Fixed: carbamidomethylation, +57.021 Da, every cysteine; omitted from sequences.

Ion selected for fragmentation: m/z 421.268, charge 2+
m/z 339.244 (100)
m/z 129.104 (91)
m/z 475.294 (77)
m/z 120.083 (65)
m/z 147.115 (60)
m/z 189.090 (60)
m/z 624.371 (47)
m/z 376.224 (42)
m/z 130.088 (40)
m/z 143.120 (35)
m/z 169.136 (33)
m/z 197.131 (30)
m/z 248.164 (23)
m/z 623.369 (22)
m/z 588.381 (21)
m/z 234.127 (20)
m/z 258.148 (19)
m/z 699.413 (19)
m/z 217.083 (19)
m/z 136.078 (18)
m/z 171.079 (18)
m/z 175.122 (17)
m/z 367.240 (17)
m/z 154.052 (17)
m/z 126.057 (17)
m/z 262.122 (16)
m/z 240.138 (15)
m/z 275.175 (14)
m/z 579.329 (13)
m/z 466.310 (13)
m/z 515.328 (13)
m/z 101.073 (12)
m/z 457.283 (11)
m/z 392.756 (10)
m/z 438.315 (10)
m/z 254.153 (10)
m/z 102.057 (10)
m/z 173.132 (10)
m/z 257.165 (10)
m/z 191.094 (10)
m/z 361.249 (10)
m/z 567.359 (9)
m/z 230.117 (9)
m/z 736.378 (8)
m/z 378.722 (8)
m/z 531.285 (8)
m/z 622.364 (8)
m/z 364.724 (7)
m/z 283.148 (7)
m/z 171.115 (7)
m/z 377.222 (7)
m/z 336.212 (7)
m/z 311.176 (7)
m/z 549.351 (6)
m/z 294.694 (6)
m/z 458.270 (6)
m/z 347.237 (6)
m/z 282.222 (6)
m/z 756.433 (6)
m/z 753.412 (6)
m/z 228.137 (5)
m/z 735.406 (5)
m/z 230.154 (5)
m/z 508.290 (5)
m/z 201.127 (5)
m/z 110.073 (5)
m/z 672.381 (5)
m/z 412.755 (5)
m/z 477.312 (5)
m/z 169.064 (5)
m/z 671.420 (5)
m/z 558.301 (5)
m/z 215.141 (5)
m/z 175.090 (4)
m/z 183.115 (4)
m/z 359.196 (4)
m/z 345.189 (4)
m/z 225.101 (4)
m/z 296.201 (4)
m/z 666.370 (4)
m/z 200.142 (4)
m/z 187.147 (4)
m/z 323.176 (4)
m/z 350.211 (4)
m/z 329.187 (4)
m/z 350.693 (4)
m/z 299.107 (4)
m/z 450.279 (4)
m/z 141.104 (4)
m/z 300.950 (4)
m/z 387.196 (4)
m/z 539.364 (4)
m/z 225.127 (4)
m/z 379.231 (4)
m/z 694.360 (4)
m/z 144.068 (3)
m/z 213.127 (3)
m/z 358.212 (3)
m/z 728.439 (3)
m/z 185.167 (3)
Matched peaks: 147.115: y1 +K, 275.175: y2 +Q, 376.224: y3 +T, 475.294: y4 +V, 588.381: y5 +I, 294.694: y5²⁺, 671.420: y6 +T[Dehydrated], 336.212: y6²⁺, 392.756: y7²⁺ +L, 171.115: b2 +GL, 254.153: b3 +T[Dehydrated], 367.240: b4 +I, 466.310: b5 +V, 567.359: b6 +T, 129.104: y1-H2O, 130.088: y1-NH3, 257.165: y2-H2O, 258.148: y2-NH3, 358.212: y3-H2O, 359.196: y3-NH3, 457.283: y4-H2O, 458.270: y4-NH3, 549.351: b6-H2O, 143.120: a2, 339.244: a4, 438.315: a5, 539.364: a6, 412.755: prec-NH3²⁺, 296.201: int. T[Dehydrated]IV, 311.176: int. VTQ-H2O, 329.187: int. VTQ, 101.073: Q immonium
Matches:
* GLT[Dehydrated]IVTQK [90%]
Mods: dehydration on T3
Formula: C38H68N10O11
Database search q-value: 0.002
Species: Brochothrix thermosphacta

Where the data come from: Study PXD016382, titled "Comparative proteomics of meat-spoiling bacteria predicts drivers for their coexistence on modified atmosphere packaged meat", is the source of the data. Sample conditions: material: bacterial cells; medium: meat simulation medium; time: exponential growth phase. Proteins were proteolysed with trypsin. Fragmentation: HCD; instrument: Q Exactive HF-X.